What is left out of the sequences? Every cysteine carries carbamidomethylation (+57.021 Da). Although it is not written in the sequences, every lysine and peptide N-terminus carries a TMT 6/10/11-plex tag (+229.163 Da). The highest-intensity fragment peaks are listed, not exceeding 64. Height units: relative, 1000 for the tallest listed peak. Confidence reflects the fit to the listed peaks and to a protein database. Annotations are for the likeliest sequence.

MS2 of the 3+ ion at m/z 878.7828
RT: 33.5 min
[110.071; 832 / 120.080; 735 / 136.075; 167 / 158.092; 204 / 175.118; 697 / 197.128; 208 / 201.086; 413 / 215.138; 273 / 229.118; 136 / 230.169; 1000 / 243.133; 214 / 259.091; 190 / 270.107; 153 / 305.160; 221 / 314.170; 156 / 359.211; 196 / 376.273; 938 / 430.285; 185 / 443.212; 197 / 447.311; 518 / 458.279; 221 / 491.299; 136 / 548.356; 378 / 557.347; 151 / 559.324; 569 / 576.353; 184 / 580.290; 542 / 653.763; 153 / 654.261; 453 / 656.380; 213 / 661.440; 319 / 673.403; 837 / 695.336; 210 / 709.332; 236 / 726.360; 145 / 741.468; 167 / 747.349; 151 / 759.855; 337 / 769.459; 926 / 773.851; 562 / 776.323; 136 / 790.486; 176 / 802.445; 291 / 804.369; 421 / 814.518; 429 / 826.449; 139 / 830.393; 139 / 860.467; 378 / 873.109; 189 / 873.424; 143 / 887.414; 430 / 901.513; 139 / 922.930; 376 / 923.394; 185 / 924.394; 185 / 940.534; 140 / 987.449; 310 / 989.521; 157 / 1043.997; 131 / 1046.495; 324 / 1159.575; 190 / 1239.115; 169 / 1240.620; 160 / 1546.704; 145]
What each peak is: tag ion = 230.17 | y1 = 376.27 | b3 = 559.32 | b11²⁺ = 773.85 | b8²⁺ = 580.29 | y2 = 447.31 | b13²⁺ = 887.41 | y3 = 548.36 | b14²⁺ = 922.93 | y4 = 661.44 | b15²⁺ = 987.45 | b10²⁺ = 709.33 | b2 = 458.28 | b1 = 359.21 | b8 = 1159.58 | p-NH3³⁺ = 873.11 | a2 = 430.29 | y5 = 790.49 | AEL internal = 314.17 | b11 = 1546.70 | b12²⁺ = 830.39 | b5-H2O = 826.45 | b16²⁺ = 1044.00
Matches: {"EVTERAEDEEEINAELTAK": "near certain"}
Modified residues: only the fixed ones; Elemental formula: C105[13C]8H186N26[15N]2O43; Error: -6.5 ppm; Cleavages seen: 13 of 18; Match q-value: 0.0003; Precursor neutral mass: 2633.327 Da; Residues the ladder does not order: E4-D8
Probably mixed in: ELCDGLELENEDVYMATTFR (3+, m/z 878.74): y1 = 175.12 | y6 = 726.36 | b4 = 747.35 | b5 = 804.37 | b7 = 1046.50

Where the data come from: Proteolysis was carried out with trypsin. Peptides were fragmented with HCD.